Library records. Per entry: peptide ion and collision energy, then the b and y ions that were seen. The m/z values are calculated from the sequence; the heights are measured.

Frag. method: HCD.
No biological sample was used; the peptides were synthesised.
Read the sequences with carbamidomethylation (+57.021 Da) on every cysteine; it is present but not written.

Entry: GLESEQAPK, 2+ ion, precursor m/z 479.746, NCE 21
[
- 147.113 (2) (y1)
- 171.113 (53) (b2)
- 244.166 (25) (y2)
- 286.656 (1) (y5(2+))
- 300.155 (15) (b3)
- 315.203 (13) (y3)
- 387.187 (3) (b4)
- 394.693 (20) (y7(2+))
- 443.261 (8) (y4)
- 451.235 (4) (y8(2+))
- 516.230 (2) (b5)
- 572.304 (11) (y5)
- 644.289 (3) (b6)
- 659.336 (68) (y6)
- 715.326 (10) (b7)
- 788.378 (100) (y7)
- 812.378 (1) (b8)
]

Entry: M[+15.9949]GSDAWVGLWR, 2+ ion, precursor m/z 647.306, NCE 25
[
- 175.119 (11) (y1)
- 205.064 (41) (b2)
- 292.096 (13) (b3)
- 361.198 (28) (y2)
- 407.123 (20) (b4)
- 408.729 (1) (y6(2+))
- 474.282 (9) (y3)
- 478.160 (23) (b5)
- 531.304 (100) (y4)
- 545.277 (1) (y9(2+))
- 630.372 (74) (y5)
- 664.240 (18) (b6)
- 763.308 (20) (b7)
- 816.452 (67) (y6)
- 820.329 (3) (b8)
- 887.489 (32) (y7)
- 933.413 (7) (b9)
- 1002.516 (40) (y8)
- 1089.548 (22) (y9)
- 1119.493 (3) (b10)
- 1146.569 (16) (y10)
]

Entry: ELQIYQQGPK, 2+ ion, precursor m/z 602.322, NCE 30
[
- 147.113 (24) (y1)
- 243.134 (16) (b2)
- 244.166 (12) (y2)
- 301.187 (24) (y3)
- 360.687 (10) (y6(2+))
- 371.193 (28) (b3)
- 429.246 (15) (y4)
- 557.304 (33) (y5)
- 720.367 (100) (y6)
- 833.452 (65) (y7)
- 961.510 (29) (y8)
]

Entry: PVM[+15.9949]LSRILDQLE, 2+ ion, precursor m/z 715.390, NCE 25
[
- 148.060 (14) (y1)
- 197.128 (18) (b2)
- 261.145 (26) (y2)
- 344.164 (18) (b3)
- 389.203 (8) (y3)
- 457.248 (7) (b4)
- 463.778 (2) (b8(2+))
- 487.269 (3) (y8(2+))
- 504.230 (7) (y4)
- 521.292 (13) (b9(2+))
- 543.811 (3) (y9(2+))
- 544.280 (3) (b5)
- 585.321 (100) (b10(2+))
- 617.314 (5) (y5)
- 617.329 (5) (y10(2+))
- 641.863 (62) (b11(2+))
- 700.381 (6) (b6)
- 730.398 (3) (y6)
- 813.465 (8) (b7)
- 886.499 (5) (y7)
- 926.549 (19) (b8)
- 973.531 (13) (y8)
- 1041.576 (17) (b9)
- 1086.615 (11) (y9)
- 1169.635 (27) (b10)
- 1233.651 (20) (y10)
- 1282.719 (3) (b11)
]

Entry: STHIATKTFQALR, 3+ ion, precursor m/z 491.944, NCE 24
[
- 175.119 (6) (y1)
- 189.087 (9) (b2)
- 244.153 (1) (y4(2+))
- 288.203 (3) (y2)
- 317.687 (8) (y5(2+))
- 326.146 (44) (b3)
- 359.240 (14) (y3)
- 368.211 (5) (y6(2+))
- 370.208 (2) (b7(2+))
- 420.732 (7) (b8(2+))
- 432.259 (10) (y7(2+))
- 439.230 (25) (b4)
- 482.782 (20) (y8(2+))
- 487.299 (40) (y4)
- 494.267 (7) (b9(2+))
- 510.267 (11) (b5)
- 518.301 (89) (y9(2+))
- 558.296 (2) (b10(2+))
- 574.843 (100) (y10(2+))
- 593.814 (2) (b11(2+))
- 611.315 (10) (b6)
- 634.367 (28) (y5)
- 643.372 (39) (y11(2+))
- 693.896 (1) (y12(2+))
- 735.415 (27) (y6)
- 739.410 (7) (b7)
- 840.457 (1) (b8)
- 863.510 (3) (y7)
- 964.557 (2) (y8)
- 1035.595 (3) (y9)
]

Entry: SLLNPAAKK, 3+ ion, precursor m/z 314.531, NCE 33
[
- 147.113 (39) (y1)
- 201.123 (34) (b2)
- 257.671 (26) (y5(2+))
- 275.208 (31) (y2)
- 314.207 (10) (b3)
- 314.692 (2) (y6(2+))
- 346.245 (38) (y3)
- 398.240 (2) (b8(2+))
- 417.282 (38) (y4)
- 428.250 (5) (b4)
- 514.335 (100) (y5)
- 525.303 (1) (b5)
- 628.378 (15) (y6)
- 741.462 (2) (y7)
]

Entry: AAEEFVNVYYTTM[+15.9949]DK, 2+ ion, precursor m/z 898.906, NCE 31
[
- 143.081 (51) (b2)
- 272.124 (64) (b3)
- 401.167 (71) (b4)
- 409.175 (42) (y3)
- 510.223 (60) (y4)
- 548.235 (36) (b5)
- 611.271 (74) (y5)
- 774.334 (52) (y6)
- 937.397 (99) (y7)
- 1036.466 (36) (y8)
- 1150.509 (100) (y9)
- 1249.577 (51) (y10)
]

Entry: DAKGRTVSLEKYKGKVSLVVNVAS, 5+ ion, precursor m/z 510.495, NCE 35
[
- 106.050 (100) (y1)
- 177.087 (23) (y2)
- 187.071 (9) (b2)
- 315.166 (2) (b3)
- 315.172 (2) (b6(2+))
- 364.706 (2) (b7(2+))
- 372.188 (3) (b4)
- 408.222 (3) (b8(2+))
- 464.764 (5) (b9(2+))
- 492.944 (3) (b13(3+))
- 528.289 (2) (b5)
- 529.285 (13) (b10(2+))
- 554.649 (2) (b15(3+))
- 578.677 (3) (y16(3+))
- 587.672 (5) (b16(3+))
- 588.335 (6) (y6)
- 593.333 (10) (b11(2+))
- 616.683 (8) (b17(3+))
- 654.377 (24) (b18(3+))
- 674.865 (3) (b12(2+))
- 682.401 (9) (y13(2+))
- 687.400 (53) (b19(3+))
- 720.423 (33) (b20(3+))
- 726.427 (5) (y20(3+))
- 728.405 (4) (b7)
- 738.912 (3) (b13(2+))
- 758.437 (23) (b21(3+))
- 791.460 (2) (b22(3+))
- 881.005 (3) (b16(2+))
- 924.521 (2) (b17(2+))
- 981.063 (5) (b18(2+))
- 1030.597 (8) (b19(2+))
- 1057.564 (4) (b10)
- 1080.131 (3) (b20(2+))
]

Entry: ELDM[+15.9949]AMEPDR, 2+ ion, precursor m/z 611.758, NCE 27
[
- 175.119 (17) (y1)
- 243.134 (11) (b2)
- 290.146 (3) (y2)
- 358.161 (4) (b3)
- 387.199 (100) (y3)
- 433.181 (9) (y7(2+))
- 490.694 (13) (y8(2+))
- 505.196 (4) (b4)
- 516.241 (64) (y4)
- 576.233 (8) (b5)
- 647.282 (75) (y5)
- 707.274 (3) (b6)
- 718.319 (70) (y6)
- 865.354 (14) (y7)
- 980.381 (39) (y8)
]

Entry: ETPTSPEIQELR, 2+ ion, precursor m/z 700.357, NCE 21
[
- 231.098 (3) (b2)
- 288.203 (1) (y2)
- 328.150 (1) (b3)
- 417.246 (1) (y3)
- 429.198 (1) (b4)
- 442.745 (2) (y7(2+))
- 486.261 (2) (y8(2+))
- 516.230 (3) (b5)
- 536.785 (1) (y9(2+))
- 545.304 (3) (y4)
- 585.312 (100) (y10(2+))
- 635.836 (2) (y11(2+))
- 658.388 (1) (y5)
- 742.325 (1) (b7)
- 787.431 (1) (y6)
- 855.409 (1) (b8)
- 884.484 (25) (y7)
- 971.516 (5) (y8)
- 983.468 (1) (b9)
- 1072.563 (1) (y9)
- 1112.511 (1) (b10)
- 1169.616 (6) (y10)
- 1225.595 (1) (b11)
]

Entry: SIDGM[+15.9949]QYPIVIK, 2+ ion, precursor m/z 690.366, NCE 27
[
- 147.113 (40) (y1)
- 201.123 (49) (b2)
- 260.197 (56) (y2)
- 316.150 (22) (b3)
- 359.265 (37) (y3)
- 373.172 (6) (b4)
- 430.766 (1) (y7(2+))
- 472.349 (6) (y4)
- 504.283 (14) (y8(2+))
- 520.207 (7) (b5)
- 532.794 (5) (y9(2+))
- 569.402 (100) (y5)
- 590.308 (21) (y10(2+))
- 646.850 (5) (y11(2+))
- 648.266 (7) (b6)
- 732.465 (54) (y6)
- 811.329 (13) (b7)
- 860.524 (45) (y7)
- 908.382 (1) (b8)
- 1007.559 (10) (y8)
- 1021.466 (7) (b9)
- 1064.581 (33) (y9)
- 1120.534 (7) (b10)
- 1179.608 (81) (y10)
- 1233.618 (4) (b11)
]

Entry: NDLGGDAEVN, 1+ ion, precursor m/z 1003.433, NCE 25
[
- 133.061 (1) (y1)
- 230.077 (7) (b2)
- 232.129 (6) (y2)
- 343.161 (25) (b3)
- 361.172 (3) (y3)
- 400.183 (7) (b4)
- 432.209 (4) (y4)
- 457.204 (5) (b5)
- 547.236 (3) (y5)
- 572.231 (31) (b6)
- 604.257 (7) (y6)
- 643.268 (39) (b7)
- 661.279 (19) (y7)
- 772.311 (100) (b8)
- 774.363 (15) (y8)
- 871.379 (77) (b9)
- 889.390 (2) (y9)
]

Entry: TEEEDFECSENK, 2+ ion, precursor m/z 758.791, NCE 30
[
- 147.113 (8) (y1)
- 231.098 (100) (b2)
- 261.156 (23) (y2)
- 360.140 (29) (b3)
- 390.198 (5) (y3)
- 477.230 (24) (y4)
- 489.183 (8) (b4)
- 604.210 (10) (b5)
- 637.261 (41) (y5)
- 643.746 (3) (y10(2+))
- 751.278 (4) (b6)
- 766.304 (38) (y6)
- 913.372 (31) (y7)
- 1028.399 (37) (y8)
- 1157.442 (35) (y9)
- 1286.484 (57) (y10)
- 1415.527 (2) (y11)
]

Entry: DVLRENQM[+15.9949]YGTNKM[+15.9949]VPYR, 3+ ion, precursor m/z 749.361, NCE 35
[
- 175.119 (54) (y1)
- 215.103 (34) (b2)
- 218.121 (1) (y3(2+))
- 328.187 (3) (b3)
- 338.182 (6) (y2)
- 405.221 (11) (y6(2+))
- 428.220 (39) (b7(2+))
- 435.235 (100) (y3)
- 462.242 (8) (y7(2+))
- 484.288 (13) (b4)
- 501.737 (15) (b8(2+))
- 512.766 (3) (y8(2+))
- 534.303 (57) (y4)
- 541.277 (6) (y9(2+))
- 611.780 (1) (b10(2+))
- 613.330 (15) (b5)
- 622.808 (6) (y10(2+))
- 681.339 (33) (y5)
- 696.326 (4) (y11(2+))
- 727.373 (36) (b6)
- 809.434 (11) (y6)
- 855.432 (48) (b7)
- 856.890 (2) (b14(2+))
- 923.477 (10) (y7)
- 1002.467 (16) (b8)
- 1024.524 (6) (y8)
- 1081.546 (12) (y9)
- 1165.531 (4) (b9)
- 1222.552 (3) (b10)
- 1244.609 (4) (y10)
- 1323.600 (2) (b11)
]